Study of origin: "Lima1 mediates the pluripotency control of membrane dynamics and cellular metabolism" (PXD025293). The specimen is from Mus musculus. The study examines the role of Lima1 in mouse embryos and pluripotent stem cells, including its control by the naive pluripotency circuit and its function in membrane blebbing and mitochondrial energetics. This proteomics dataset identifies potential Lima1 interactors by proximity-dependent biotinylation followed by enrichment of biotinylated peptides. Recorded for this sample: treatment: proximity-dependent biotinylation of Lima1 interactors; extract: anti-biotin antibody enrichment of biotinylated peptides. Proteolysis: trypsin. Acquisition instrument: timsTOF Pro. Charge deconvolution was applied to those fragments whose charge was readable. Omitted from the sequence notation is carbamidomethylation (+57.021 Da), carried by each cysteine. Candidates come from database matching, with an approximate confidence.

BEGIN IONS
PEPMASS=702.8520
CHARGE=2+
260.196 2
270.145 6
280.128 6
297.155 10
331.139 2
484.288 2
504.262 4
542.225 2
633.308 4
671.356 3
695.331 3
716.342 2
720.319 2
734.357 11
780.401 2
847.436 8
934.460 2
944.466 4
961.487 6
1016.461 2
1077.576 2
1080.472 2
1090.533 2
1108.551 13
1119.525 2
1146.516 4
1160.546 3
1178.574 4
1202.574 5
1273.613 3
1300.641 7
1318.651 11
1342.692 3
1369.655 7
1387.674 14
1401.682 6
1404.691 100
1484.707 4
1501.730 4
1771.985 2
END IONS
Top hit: NLS[Dehydrated]FNITEDELK
Probability correct: 90%
Modifications: dehydration on S3
Formula: C62H97N15O22
Error: -2.7 ppm
Intensity explained: 66%
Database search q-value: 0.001
Source protein: Nucleolin (Ncl, P09405)
Observed mass: 1403.689 Da
Assigned peaks: 260.196 = y2; 280.128 = b3-NH3; 297.155 = b3; 331.139 = int. S[Dehydrated]FN; 504.262 = y4; 633.308 = y5; 671.356 = b6; 716.342 = y6-H2O; 734.357 = y6; 847.436 = y7; 944.466 = y8-NH3; 961.487 = y8; 1016.461 = b9; 1090.533 = y9-H2O; 1108.551 = y9; 1160.546 = y10-NH3; 1273.613 = y11-NH3; 1404.691 = prec